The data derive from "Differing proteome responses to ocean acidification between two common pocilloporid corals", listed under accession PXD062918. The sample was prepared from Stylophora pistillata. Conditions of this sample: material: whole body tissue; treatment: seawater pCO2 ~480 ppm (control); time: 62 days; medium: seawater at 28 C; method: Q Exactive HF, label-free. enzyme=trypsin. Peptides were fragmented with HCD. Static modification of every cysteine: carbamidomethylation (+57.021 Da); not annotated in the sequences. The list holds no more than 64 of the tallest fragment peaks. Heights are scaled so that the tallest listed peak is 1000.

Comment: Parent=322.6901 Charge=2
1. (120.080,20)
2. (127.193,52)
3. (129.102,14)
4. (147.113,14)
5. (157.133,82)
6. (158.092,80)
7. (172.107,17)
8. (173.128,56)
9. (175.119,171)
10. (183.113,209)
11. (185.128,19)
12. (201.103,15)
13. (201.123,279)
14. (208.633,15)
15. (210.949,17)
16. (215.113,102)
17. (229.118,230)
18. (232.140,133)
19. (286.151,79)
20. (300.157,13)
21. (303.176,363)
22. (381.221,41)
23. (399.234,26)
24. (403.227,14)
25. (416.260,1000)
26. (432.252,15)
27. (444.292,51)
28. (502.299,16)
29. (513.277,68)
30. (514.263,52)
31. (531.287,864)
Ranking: unknown
Measured neutral mass: 643.366 Da